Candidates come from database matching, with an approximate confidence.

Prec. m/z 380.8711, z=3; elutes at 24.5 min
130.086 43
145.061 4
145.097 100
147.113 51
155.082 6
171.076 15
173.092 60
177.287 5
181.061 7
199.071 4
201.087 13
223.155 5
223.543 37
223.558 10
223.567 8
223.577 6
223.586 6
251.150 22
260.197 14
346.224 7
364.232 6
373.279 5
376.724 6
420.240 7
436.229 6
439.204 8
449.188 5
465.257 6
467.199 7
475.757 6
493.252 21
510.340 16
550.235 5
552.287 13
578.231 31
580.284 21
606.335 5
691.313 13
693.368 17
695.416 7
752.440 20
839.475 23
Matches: {"TAESGGQHLIK": "confident, 99%"}
PTMs: none
Formula: C48H81N15O17
Theoretical neutral mass: 1139.5935 Da
Precursor error: -1.8 ppm
Intensity explained: 62%
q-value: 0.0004
Source protein: non-specific serine/threonine protein kinase (KK1_011009, A0A151TXD2)
Location: 15-25
Order not fixed by the main ion series: T1-A2, G6-Q7
Labelled peaks:
147.113  y1
260.197  y2
373.279  y3
510.340  y4
695.416  y6
752.440  y7
376.724  y7++
839.475  y8
420.240  y8++
173.092  b2
130.086  y1-NH3
475.757  y9-H2O++
155.082  b2-H2O
145.097  a2
145.061  int(SG)
201.087  int(AE)
223.155  int(HL-CO)
251.150  int(HL)
364.232  int(HLI)
436.229  int(GQHL)

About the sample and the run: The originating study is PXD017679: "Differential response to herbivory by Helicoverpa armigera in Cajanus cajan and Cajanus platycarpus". The specimen is from Cajanus cajan. The digest was prepared with trypsin. The mass spectrometer used for acquisition was Q Exactive HF.